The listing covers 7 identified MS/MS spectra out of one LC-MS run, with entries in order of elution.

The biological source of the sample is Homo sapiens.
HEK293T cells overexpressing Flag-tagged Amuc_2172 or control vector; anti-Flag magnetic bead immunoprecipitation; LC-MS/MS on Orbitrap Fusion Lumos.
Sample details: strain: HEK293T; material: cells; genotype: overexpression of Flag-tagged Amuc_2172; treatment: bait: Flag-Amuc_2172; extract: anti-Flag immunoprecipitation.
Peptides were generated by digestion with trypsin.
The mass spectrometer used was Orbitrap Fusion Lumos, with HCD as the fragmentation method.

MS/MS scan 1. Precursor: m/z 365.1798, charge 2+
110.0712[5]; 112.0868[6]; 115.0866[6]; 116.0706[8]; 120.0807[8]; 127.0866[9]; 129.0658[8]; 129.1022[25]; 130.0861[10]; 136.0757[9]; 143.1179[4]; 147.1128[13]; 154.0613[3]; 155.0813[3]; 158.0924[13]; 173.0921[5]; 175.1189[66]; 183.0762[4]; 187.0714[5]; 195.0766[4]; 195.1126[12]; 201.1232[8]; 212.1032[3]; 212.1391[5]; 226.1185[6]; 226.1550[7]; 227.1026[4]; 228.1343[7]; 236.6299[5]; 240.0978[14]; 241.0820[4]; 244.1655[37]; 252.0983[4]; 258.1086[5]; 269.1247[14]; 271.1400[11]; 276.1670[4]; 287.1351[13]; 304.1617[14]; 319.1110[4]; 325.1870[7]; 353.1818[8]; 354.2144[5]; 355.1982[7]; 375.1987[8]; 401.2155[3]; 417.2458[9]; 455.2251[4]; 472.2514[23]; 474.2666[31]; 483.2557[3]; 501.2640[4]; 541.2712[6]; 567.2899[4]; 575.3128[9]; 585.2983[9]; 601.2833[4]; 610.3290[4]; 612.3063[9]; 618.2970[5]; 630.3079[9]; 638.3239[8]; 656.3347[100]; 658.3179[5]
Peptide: AGEPAER (95%)
Explained intensity: 27%
Assignments: 112.0868 (immonium R-NH3), 129.0658 (b2), 158.0924 (y1-NH3), 175.1189 (y1), 236.6299 (y4++), 240.0978 (b3-H2O), 258.1086 (b3), 287.1351 (y2-NH3), 304.1617 (y2), 375.1987 (y3), 455.2251 (y4-NH3), 472.2514 (y4), 658.3179 (y6)

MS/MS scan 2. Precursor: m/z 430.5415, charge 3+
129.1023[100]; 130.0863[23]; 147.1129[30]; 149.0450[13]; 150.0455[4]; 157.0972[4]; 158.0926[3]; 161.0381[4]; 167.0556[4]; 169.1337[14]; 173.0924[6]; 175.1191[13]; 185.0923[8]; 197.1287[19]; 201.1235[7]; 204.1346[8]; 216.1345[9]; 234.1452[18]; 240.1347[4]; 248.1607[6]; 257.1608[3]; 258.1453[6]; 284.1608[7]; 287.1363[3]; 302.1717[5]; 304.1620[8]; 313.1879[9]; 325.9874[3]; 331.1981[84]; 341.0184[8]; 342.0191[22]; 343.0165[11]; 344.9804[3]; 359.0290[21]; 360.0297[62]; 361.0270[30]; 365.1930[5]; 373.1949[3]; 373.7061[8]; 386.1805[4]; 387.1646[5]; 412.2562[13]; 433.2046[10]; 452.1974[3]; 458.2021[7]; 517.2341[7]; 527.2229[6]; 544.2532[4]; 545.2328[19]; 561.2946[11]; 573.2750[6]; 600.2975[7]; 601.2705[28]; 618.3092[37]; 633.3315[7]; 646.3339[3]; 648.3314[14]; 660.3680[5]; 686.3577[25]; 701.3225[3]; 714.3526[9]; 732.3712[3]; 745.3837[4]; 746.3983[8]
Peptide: DRDASPSKEER (90%)
Explained intensity: 13%
Assignments: 158.0926 (y1-NH3), 175.1191 (y1), 287.1363 (y2-NH3), 304.1620 (y2), 373.1949 (y6++), 387.1646 (b3), 433.2046 (y3), 458.2021 (b4), 517.2341 (a5), 527.2229 (b5-H2O), 545.2328 (b5), 561.2946 (y4), 648.3314 (y5), 745.3837 (y6)

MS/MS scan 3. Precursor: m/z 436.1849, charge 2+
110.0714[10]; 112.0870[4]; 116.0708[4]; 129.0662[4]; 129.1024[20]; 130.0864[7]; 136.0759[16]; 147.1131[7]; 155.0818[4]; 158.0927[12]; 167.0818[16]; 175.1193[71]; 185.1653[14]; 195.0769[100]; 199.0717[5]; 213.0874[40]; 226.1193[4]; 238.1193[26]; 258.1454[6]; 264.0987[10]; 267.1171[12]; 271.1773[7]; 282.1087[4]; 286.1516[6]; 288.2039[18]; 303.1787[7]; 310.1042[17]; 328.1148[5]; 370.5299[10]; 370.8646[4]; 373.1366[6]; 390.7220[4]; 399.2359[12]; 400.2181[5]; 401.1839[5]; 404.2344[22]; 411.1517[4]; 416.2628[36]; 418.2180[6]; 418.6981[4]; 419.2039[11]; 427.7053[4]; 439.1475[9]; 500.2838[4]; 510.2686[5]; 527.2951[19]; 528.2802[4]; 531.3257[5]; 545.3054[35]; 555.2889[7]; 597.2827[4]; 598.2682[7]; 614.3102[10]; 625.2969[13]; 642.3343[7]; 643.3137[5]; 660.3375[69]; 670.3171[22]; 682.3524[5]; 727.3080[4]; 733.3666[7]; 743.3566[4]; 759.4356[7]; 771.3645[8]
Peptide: GSEC(+57.02)YQK (90%)
Explained intensity: 8%
Assignments: 129.1024 (y1-H2O), 130.0864 (y1-NH3), 136.0759 (immonium Y), 147.1131 (y1), 258.1454 (y2-NH3), 598.2682 (y4), 727.3080 (y5)

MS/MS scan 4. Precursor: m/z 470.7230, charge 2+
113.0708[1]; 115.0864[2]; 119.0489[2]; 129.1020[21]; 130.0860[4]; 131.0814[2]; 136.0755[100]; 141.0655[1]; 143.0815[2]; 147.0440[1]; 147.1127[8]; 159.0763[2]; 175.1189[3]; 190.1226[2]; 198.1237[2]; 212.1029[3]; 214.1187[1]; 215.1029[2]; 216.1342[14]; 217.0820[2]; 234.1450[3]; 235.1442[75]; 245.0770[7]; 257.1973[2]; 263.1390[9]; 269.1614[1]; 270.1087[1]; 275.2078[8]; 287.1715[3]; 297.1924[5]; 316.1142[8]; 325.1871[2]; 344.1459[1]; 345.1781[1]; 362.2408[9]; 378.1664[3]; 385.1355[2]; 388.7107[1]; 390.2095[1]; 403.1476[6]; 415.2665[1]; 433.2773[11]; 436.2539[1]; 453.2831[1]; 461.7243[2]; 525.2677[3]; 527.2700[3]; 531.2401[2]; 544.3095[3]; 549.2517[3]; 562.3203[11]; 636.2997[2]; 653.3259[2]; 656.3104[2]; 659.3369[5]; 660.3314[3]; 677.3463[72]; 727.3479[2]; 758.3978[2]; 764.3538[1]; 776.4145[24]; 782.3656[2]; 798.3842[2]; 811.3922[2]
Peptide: GTEQYQSK (99%)
Explained intensity: 36%
Assignments: 129.1020 (y1-H2O), 130.0860 (y1-NH3), 131.0814 (a2), 136.0755 (immonium Y), 141.0655 (b2-H2O), 147.1127 (y1), 159.0763 (b2), 216.1342 (y2-H2O), 234.1450 (y2), 263.1390 (y4++), 270.1087 (b3-H2O), 345.1781 (y3-NH3), 525.2677 (y4), 636.2997 (y5-NH3), 653.3259 (y5), 764.3538 (y6-H2O), 782.3656 (y6)
Apparently also in the isolation window: YVDEASKK (2+, m/z 470.24): 275.2078 (y2), 362.2408 (y3), 378.1664 (b3), 433.2773 (y4), 562.3203 (y5), 677.3463 (y6), 776.4145 (y7)

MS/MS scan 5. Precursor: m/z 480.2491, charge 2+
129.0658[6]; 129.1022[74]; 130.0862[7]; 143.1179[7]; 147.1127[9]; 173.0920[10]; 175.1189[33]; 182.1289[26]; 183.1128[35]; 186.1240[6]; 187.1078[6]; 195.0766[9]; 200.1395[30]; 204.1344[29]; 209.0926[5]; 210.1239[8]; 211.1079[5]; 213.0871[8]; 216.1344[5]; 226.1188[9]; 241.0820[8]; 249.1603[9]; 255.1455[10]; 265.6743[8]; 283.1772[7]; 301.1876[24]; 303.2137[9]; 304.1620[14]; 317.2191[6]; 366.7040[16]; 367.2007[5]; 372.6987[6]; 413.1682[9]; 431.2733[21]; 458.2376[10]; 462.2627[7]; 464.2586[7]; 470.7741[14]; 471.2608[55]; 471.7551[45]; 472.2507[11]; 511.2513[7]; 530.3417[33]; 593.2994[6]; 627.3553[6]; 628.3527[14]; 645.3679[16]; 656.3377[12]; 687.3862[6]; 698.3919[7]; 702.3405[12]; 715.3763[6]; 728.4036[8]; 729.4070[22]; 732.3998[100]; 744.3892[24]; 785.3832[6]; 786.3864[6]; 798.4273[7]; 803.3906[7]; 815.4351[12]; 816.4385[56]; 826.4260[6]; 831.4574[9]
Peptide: RTPTAEER (90%)
Explained intensity: 9%
Assignments: 175.1189 (y1), 255.1455 (b5-H2O++), 304.1620 (y2), 656.3377 (b6), 702.3405 (y6), 785.3832 (b7), 803.3906 (y7)

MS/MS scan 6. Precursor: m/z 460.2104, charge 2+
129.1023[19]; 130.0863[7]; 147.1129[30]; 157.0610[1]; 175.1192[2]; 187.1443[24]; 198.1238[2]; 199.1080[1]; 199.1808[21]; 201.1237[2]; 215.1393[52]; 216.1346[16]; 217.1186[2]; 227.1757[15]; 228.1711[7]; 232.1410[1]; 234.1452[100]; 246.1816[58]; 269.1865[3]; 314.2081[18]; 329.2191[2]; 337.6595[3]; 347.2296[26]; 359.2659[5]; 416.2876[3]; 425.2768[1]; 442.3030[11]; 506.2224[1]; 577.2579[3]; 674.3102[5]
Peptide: SSAPADSER (90%)
Explained intensity: 3%
Assignments: 157.0610 (b2-H2O), 175.1192 (y1), 337.6595 (y6++), 506.2224 (y4), 577.2579 (y5), 674.3102 (y6)

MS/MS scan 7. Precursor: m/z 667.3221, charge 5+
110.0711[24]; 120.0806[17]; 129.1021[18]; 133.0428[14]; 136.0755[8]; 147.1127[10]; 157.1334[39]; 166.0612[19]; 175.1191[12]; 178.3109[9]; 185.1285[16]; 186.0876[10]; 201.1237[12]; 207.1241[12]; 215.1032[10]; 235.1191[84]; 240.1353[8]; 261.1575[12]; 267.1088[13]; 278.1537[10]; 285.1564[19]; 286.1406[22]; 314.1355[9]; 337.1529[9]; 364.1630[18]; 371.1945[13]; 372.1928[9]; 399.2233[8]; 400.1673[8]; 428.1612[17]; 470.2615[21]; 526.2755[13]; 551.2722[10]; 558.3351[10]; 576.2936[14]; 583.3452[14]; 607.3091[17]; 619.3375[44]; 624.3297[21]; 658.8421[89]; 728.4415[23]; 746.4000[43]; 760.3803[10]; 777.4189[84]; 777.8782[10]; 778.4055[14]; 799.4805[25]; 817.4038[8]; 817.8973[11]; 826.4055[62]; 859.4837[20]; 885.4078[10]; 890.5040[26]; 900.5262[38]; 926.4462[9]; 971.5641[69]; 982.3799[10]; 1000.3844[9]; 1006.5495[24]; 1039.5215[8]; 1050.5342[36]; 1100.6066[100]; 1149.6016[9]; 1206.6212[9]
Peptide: AIVDALPPPC(+57.02)ESAC(+57.02)TVPTDVDKWFHHQKN (90%)
Explained intensity: 20%
Assignments: 110.0711 (immonium H), 120.0806 (immonium F), 133.0428 (immonium C(cam)), 157.1334 (a2), 185.1285 (b2), 261.1575 (y2), 372.1928 (y3-NH3), 399.2233 (b4), 470.2615 (b5), 526.2755 (y4), 551.2722 (y13+++), 583.3452 (b6), 777.8782 (y12++), 817.4038 (y13-H2O++), 817.8973 (y13-NH3++), 826.4055 (y13++)